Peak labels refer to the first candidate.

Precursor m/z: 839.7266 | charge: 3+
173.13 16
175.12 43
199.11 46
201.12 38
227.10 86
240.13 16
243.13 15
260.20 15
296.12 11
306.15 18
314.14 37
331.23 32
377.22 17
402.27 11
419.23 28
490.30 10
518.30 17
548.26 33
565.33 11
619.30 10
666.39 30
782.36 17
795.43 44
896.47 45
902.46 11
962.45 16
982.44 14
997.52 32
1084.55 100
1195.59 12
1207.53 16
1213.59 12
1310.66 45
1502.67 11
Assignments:
173.13	a2
199.11	internal-PE-28
201.12	b2
227.10	internal-PE
240.13	b3-18
243.13	internal-LE
260.20	y2
296.12	internal-PES-18
306.15	internal-TGF
314.14	internal-PES
331.23	y3
402.27	y4
419.23	internal-TGFL
518.30	b5
565.33	y5
666.39	y6
795.43	y7
896.47	y8
962.45	b9
997.52	y9
1084.55	y10
1195.59	y11-18
1207.53	b11
1213.59	y11
1310.66	y12
1502.67	b14-18
Peptide: VTGFLEEEGMNPESTTETYAAIK
Estimated probability: 99%
Chemical formula: C109H169N25O41S
Theoretical neutral mass: 2516.1629 Da
Mass error: -1.9 ppm
Bond coverage: 14 of 22
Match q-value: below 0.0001
Observed mass: 2516.158 Da

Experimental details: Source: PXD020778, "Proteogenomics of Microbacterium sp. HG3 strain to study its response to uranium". The specimen is from Microbacterium sp. Sample details: strain: HG3. Digested with trypsin. The instrument in this experiment was Q Exactive HF.